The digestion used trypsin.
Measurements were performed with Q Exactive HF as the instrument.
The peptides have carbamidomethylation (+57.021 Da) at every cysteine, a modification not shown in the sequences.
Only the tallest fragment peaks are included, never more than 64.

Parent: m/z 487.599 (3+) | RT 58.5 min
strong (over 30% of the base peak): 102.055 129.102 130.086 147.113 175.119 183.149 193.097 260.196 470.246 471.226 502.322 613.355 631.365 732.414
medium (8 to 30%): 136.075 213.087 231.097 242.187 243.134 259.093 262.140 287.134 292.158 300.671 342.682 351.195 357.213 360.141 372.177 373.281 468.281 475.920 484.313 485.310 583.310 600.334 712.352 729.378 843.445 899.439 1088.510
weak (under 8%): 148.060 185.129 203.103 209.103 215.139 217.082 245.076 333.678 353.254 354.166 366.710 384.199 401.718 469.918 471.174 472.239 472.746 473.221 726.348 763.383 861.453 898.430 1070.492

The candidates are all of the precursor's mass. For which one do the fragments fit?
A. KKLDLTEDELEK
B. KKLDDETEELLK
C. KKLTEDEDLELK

The answer is B. Matched b and y ions by option: 3 for A, 14 for B and 4 for C.

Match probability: 99%
Ions assigned: y1 at 147.113; y2 at 260.196; y3 at 373.281; y4 at 502.322; y5 at 631.365; y6 at 732.414; y6(2+) at 366.710; y7 at 861.453; b2(2+) at 129.102; b4 at 485.310; b5 at 600.334; b5(2+) at 300.671; b6 at 729.378; b9 at 1088.510; y1-17 at 130.086; y2-18 at 242.187; y4-18 at 484.313; y5-18 at 613.355; y7-18 at 843.445; b3-17 at 353.254; b4-17 at 468.281; b5-17 at 583.310; b5-17(2+) at 292.158; b6-17 at 712.352; b9-18 at 1070.492; int. ET-28 at 203.103; int. ET-18 at 213.087; int. EL-28 at 215.139; int. DE-28 at 217.082; int. ET at 231.097; int. EL at 243.134; int. DE at 245.076; int. EE at 259.093; int. EEL-18 at 354.166; int. KLD at 357.213; int. ETE at 360.141; int. EEL at 372.177; int. KLDD at 472.239; int. TEEL at 473.221; imm. E at 102.055